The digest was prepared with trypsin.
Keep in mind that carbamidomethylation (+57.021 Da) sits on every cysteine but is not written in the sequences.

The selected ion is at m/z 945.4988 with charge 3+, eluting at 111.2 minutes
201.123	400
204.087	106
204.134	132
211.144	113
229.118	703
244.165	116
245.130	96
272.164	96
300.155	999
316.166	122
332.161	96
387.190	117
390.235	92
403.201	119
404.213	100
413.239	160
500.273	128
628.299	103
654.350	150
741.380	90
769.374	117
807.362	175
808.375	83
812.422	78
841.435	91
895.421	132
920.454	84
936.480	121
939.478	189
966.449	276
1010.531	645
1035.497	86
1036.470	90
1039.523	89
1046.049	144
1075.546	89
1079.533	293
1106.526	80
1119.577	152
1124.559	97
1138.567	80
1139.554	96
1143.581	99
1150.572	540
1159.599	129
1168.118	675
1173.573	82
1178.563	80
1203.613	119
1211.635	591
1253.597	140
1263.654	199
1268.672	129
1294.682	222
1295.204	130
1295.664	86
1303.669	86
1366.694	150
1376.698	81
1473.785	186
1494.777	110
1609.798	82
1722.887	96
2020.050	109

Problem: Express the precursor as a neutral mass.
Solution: The value is 2833.475 Da, the product of (m/z − 1.00728) and 3.

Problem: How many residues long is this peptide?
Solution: It has 27 residues.

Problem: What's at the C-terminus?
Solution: Lysine (K).

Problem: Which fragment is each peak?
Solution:
300.155: b3
229.118: b2
1168.118: y22(2+)
1010.531: y10
1211.635: y23(2+)
201.123: a2
1294.682: y25-H2O(2+)
939.478: y9
413.239: b4
1119.577: y21(2+)
1366.694: y13
654.350: y6
1046.049: y20(2+)
1253.597: y12
204.134: y2
1159.599: y22-NH3(2+)
500.273: b5
316.166: PFA internal
769.374: y7
387.190: GIDT internal
1494.777: y14
2020.050: y19
245.130: PF internal
1139.554: y11
272.164: a3
332.161: SPF internal
1722.887: y16
390.235: y4
1303.669: y25(2+)
1609.798: y15

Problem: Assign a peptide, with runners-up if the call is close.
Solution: DLAISPFAPTVLDKLNEAGIDTYSVGK - 0.99

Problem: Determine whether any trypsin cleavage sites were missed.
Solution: 1, located after K14.

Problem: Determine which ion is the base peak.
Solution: m/z 300.155 corresponds to b3, i.e. the first 3 residues (DLA), charge 1+.

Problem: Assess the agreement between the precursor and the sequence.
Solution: Error -0.1 ppm vs. calculated m/z 945.4989.